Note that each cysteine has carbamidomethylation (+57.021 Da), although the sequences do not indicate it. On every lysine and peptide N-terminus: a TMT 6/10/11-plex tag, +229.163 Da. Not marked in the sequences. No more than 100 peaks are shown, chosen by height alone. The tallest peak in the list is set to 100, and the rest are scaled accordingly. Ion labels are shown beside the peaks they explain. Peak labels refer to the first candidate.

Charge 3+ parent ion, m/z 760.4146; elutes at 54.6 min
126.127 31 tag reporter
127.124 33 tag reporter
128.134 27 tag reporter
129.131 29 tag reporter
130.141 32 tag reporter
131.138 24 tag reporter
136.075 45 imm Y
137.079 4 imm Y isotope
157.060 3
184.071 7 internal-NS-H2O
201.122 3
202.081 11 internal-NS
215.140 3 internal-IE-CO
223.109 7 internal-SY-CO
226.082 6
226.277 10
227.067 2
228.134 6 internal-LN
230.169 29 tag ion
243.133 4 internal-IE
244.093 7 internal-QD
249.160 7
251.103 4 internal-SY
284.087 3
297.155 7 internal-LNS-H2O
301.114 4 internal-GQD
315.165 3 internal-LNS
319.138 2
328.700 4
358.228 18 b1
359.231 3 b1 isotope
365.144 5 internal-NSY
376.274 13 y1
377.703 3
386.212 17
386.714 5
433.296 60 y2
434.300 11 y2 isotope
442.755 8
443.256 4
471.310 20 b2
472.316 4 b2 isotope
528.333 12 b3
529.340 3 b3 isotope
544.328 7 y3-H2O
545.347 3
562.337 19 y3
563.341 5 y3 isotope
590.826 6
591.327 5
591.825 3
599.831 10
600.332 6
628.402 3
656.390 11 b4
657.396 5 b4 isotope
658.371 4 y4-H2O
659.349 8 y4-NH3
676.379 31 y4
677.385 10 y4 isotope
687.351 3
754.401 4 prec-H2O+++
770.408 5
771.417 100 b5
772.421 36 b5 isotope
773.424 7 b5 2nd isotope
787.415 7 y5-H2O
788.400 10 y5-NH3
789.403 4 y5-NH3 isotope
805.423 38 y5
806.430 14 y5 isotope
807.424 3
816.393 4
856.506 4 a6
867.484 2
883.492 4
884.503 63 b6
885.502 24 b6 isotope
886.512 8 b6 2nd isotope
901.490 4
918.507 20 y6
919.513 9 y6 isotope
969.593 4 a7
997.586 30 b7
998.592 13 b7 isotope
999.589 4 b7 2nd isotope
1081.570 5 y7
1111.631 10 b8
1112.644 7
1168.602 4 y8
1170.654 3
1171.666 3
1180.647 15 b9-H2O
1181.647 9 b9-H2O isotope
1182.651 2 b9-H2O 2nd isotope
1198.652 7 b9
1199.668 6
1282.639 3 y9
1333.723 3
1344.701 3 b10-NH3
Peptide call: QLGQDLLNSYIENEGK
Conf.: confident, 99%
Modifications: only the fixed ones; Molecular formula: C94[13C]8H165N23[15N]2O33; Explained intensity: 87%; Bonds covered: 15 of 15; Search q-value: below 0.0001; Protein match: Heat shock 70 kDa protein 4L (HSPA4L, O95757); Residues: 591-606; Organism: Homo sapiens; Measured neutral mass: 2278.222 Da; Stretches of unproven order: none

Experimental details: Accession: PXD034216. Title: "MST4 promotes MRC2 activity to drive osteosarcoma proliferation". Source organism: Homo sapiens. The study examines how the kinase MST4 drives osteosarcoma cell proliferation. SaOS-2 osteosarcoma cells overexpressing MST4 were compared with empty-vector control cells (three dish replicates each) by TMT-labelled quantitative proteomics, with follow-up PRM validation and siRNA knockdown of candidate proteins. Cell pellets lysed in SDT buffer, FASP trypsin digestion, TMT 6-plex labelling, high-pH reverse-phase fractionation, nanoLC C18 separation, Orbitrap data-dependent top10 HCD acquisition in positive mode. Conditions of this sample: strain: SaOS-2; material: osteosarcoma cells; tmt mix: MST4 overexpression and empty vector control, three replicates each. The peptides result from digestion with trypsin. Precursors were fragmented using HCD; instrument: Orbitrap Fusion.